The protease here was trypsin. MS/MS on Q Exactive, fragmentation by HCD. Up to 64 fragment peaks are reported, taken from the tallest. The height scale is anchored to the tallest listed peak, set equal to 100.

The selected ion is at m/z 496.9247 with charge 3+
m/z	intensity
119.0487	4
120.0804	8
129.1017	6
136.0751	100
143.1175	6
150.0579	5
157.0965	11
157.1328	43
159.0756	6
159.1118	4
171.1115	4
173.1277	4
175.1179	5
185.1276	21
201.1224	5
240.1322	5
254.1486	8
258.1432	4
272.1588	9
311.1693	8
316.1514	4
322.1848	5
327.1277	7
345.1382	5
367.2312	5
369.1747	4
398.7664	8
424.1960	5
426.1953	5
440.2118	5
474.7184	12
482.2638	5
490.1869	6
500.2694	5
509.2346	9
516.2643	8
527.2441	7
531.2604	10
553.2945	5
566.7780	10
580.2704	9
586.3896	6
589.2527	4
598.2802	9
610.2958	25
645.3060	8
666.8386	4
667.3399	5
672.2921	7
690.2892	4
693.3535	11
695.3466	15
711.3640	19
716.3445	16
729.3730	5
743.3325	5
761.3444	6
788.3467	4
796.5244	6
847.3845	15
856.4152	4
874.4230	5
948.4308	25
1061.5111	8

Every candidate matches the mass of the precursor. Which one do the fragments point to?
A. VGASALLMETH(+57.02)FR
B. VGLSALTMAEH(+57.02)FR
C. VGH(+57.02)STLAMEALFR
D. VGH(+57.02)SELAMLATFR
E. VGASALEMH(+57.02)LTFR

Answer: B
In terms of matched b and y ions, the counts are 6 for A, 16 for B, 5 for C, 5 for D and 5 for E.

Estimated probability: 90%
Assigned peaks:
ion	m/z
imm(F)	120.0804
a2+	129.1017
b2+	157.0965
y1+	175.1179
internal GLS-H2O	240.1322
internal LSA-H2O	254.1486
internal GLS	258.1432
internal LSA	272.1588
y2+	322.1848
y6++	424.1960
y7++	474.7184
y3+	516.2643
y8++	531.2604
y9++	566.7780
y10++	610.2958
y4+	645.3060
y11++	666.8386
y11++ 13C	667.3399
y12++	695.3466
y5+	716.3445
y6+	847.3845
y7+	948.4308
y8+	1061.5111